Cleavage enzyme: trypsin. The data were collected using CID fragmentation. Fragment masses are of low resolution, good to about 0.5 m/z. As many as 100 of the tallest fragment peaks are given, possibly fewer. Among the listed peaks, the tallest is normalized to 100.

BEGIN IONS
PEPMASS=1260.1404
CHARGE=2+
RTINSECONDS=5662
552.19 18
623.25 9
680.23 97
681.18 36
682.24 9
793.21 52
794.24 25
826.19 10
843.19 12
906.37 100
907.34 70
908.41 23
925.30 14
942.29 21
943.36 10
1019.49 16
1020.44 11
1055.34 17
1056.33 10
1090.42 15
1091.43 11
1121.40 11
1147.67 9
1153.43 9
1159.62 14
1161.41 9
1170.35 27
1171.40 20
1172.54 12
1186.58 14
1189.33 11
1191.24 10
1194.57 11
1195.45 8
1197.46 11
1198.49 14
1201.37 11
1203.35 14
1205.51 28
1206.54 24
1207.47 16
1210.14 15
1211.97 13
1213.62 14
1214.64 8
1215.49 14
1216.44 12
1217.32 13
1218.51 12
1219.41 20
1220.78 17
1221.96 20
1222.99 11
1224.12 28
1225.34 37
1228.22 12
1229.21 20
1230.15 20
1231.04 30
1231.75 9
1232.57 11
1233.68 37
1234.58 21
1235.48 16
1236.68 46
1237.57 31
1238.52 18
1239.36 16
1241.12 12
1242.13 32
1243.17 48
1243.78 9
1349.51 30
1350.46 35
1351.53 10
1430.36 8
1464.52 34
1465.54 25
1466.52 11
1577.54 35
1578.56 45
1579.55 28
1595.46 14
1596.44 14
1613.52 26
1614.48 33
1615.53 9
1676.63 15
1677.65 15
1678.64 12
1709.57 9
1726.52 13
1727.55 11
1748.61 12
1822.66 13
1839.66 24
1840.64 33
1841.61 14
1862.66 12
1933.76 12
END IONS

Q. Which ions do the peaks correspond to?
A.
mz,ion
552.19,y4+
623.25,y5+ +A
680.23,y6+ +G
793.21,y7+ +L
906.37,y8+ +L
1019.49,y9+ +I
1090.42,y10+ +A
1205.51,y11+ +D
1349.51,y13+ +GS
1464.52,y14+ +D
1577.54,y15+ +L
1676.63,y16+ +V
843.19,b9+
942.29,b10+ +V
1055.34,b11+ +L
1170.35,b12+ +D
1613.52,b17+
1839.66,b19+ +LL
826.19,b9-NH3+
925.30,b10-NH3+
1153.43,b12-NH3+
681.18,y6+ isotope
794.24,y7+ isotope
907.34,y8+ isotope
943.36,b10+ isotope
1020.44,y9+ isotope
1056.33,b11+ isotope
1091.43,y10+ isotope
1171.40,b12+ isotope
1206.54,y11+ isotope
1465.54,y14+ isotope
1677.65,y16+ isotope
1840.64,b19+ isotope

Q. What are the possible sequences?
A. AEATDVANAVLDGSDAILLGAETFR
Est. probability: 0.99
Lower-ranked matches: none found